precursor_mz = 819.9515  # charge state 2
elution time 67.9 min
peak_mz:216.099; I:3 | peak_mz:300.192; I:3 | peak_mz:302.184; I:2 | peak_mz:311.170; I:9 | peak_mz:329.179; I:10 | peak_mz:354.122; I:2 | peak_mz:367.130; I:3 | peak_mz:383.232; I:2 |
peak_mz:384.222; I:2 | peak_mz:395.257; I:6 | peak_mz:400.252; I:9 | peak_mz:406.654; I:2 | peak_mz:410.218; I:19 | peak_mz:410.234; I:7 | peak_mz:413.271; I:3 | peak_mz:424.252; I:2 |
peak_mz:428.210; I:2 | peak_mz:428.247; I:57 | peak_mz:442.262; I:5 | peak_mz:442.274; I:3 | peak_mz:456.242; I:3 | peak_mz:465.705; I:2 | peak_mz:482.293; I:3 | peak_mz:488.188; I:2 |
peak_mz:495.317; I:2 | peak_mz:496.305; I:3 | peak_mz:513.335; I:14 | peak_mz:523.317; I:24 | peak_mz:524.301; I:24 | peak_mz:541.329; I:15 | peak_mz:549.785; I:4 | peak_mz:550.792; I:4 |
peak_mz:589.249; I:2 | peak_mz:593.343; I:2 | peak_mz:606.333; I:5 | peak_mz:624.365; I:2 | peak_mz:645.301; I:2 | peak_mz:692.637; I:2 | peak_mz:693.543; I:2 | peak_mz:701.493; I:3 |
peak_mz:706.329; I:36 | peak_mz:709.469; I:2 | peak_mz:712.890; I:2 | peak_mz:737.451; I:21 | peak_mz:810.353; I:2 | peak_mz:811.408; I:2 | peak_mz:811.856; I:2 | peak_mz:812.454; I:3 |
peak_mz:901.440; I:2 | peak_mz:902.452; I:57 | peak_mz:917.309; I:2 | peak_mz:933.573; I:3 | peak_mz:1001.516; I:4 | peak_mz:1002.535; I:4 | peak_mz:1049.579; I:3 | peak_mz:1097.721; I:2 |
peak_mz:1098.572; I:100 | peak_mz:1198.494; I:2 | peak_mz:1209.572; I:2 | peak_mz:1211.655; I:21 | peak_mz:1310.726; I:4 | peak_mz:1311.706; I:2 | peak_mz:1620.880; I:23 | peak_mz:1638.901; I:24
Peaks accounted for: y8+ = 706.33, y10+ +PV = 902.45, y11+ +V = 1001.52, y12+ +P = 1098.57, y12++ = 549.79, y13+ +L = 1211.66, y13++ = 606.33, y14+ +V = 1310.73, b2+ +QS = 216.10, b3+ +L = 329.18, b4+ +V = 428.25, b5+ +L = 541.33, b7+ +PV = 737.45, b9+ +PV = 933.57, b3-H2O+ = 311.17, b4-H2O+ = 410.23, b5-H2O+ = 523.32, b5-NH3+ = 524.30, a4+ = 400.25, a5+ = 513.34, p+ = 1638.90, internal SLV = 300.19, internal SLVL = 413.27
Assignment: QSLVLPVPVPSSSGGSK
Posterior probability: 90%
Modifications: none; Molecular formula: C72H123N19O24; Bond coverage: 7 of 16; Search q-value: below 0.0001; Organism: Bos taurus; Neutral mass: 1637.888 Da; Residues whose order the peaks leave open: Q1-S2, P8-V9, P10-K17

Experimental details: Species: Bos taurus. Proteins were cut into peptides with trypsin. Mass spectrometer: timsTOF.